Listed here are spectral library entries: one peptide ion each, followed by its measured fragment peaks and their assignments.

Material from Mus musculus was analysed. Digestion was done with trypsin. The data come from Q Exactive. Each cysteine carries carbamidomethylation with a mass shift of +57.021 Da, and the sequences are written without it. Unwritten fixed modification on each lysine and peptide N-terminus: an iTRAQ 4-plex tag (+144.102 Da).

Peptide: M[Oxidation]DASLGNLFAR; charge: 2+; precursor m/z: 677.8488
101.0710/7
102.0550/8
110.0710/39
120.0810/28 = immonium F
136.0760/100
145.1090/61 = cleaved tag
148.0600/12
158.0930/14 = y1-NH3
159.0920/12
163.1190/10
175.1190/67 = y1
188.1510/7
216.1470/8
228.1830/7
246.1560/17 = y2
247.1290/14
258.1940/10
260.1370/11
291.2150/44
302.1140/8
304.1610/7
343.1740/13 = b2-CH4SO
388.1960/11
402.2470/13
421.2770/11
446.2120/13
448.2680/8
449.2720/10
459.2330/12
515.3320/8
517.2530/13
519.2340/8
520.3080/10
530.3130/8
546.2890/7
559.3010/13
575.2780/9
578.3040/7
588.2860/14
589.3210/8
606.3000/10
621.3140/8
632.3160/9
634.3510/28
636.8450/7
645.3080/17
645.8510/44 = precursor-CH4SO^2
716.3500/24
783.3760/10
785.3950/11 = b7-CH4SO
790.4580/8 = y7
817.3960/8
845.3920/70
877.4910/15 = y8
948.5270/33 = y9
967.4990/7
1008.4540/23
1050.5360/8
1063.5560/24 = y10
1096.5310/19
1120.5800/8
1146.5900/55
1163.6130/8
1209.6121/18
Match confidence: 99%

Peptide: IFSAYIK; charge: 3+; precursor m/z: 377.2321
110.0710/4
119.0490/8
120.0810/9 = immonium F
130.0650/1
136.0760/100 = immonium Y
143.1020/2
143.1090/1
145.1080/23 = cleaved tag
145.1130/5
154.0470/1
158.0920/2
159.0920/1
166.0860/1
175.1190/5
183.1130/1
207.1120/1
218.1620/1
226.1180/1
226.1550/1
228.1810/2
230.1980/9 = a1
237.6440/1
246.1560/3
246.1930/8
249.1600/4
258.1930/18 = b1
274.1880/1 = y1-NH3
289.2110/3
291.2140/90 = y1
301.1980/4
359.2400/4
371.2760/1
402.2950/1
404.2990/39 = y2
405.2620/5 = b2
445.2530/3
462.2830/2
464.2990/5 = a3
472.2790/2
472.3260/2
474.2830/36 = b3-H2O
492.2940/14 = b3
502.3180/1
517.3260/2
535.3360/2 = a4
544.3580/2
545.3210/14 = b4-H2O
563.3310/4 = b4
567.3630/4 = y3
Match confidence: 98%